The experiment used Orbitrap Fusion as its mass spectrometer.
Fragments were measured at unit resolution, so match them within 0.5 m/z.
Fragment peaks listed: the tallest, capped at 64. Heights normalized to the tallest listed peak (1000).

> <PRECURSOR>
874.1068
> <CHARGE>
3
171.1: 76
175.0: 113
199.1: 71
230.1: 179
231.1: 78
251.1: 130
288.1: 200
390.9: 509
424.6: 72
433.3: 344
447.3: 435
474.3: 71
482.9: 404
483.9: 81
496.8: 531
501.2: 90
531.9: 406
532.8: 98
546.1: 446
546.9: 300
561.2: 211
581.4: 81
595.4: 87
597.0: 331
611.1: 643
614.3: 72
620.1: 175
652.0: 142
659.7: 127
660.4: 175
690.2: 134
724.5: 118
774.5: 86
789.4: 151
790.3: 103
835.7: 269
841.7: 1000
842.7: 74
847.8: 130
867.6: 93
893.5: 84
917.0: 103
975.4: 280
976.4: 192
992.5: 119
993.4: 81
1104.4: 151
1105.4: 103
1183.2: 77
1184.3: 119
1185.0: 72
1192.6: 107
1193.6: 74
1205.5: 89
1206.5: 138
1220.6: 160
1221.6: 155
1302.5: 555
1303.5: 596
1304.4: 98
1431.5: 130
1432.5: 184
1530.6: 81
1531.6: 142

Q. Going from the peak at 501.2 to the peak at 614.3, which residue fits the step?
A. Observed 113.1, residue mass 113.1, matched to leucine or isoleucine (L/I).

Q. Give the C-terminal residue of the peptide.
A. R = arginine.

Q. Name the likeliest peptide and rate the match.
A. (tmt)-DRLPS(ph)IVVEPTEGEVESGELR
Match confidence: confident

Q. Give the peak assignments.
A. 175.0 (y1) | 251.1 (b2 2+) | 288.1 (y2) | 390.9 (b5-H3PO4 2+) | 447.3 (b6-H3PO4 2+) | 474.3 (y4) | 496.8 (b7-H3PO4 2+) | 501.2 (b2) | 546.1 (b7 2+ or b8-H3PO4 2+) | 561.2 (y5) | 595.4 (b8 2+) | 611.1 (b9-H3PO4 2+) | 614.3 (b3) | 652.0 (y12 2+) | 659.7 (b9 2+ or b10-H3PO4 2+) | 690.2 (y6) | 774.5 (b12-H3PO4 2+) | 789.4 (y7) | 841.7 (precursor-H3PO4 3+) | 867.6 (b14-H3PO4 2+) | 893.5 (b6-H3PO4) | 917.0 (b15-H3PO4 2+) | 975.4 (y9) | 976.4 (y9 isotope) | 992.5 (b7-H3PO4) | 993.4 (b7-H3PO4 isotope) | 1104.4 (y10) | 1105.4 (y10 isotope) | 1205.5 (y11) | 1220.6 (b9-H3PO4) | 1221.6 (b9-H3PO4 isotope) | 1302.5 (y12) | 1431.5 (y13) | 1530.6 (y14)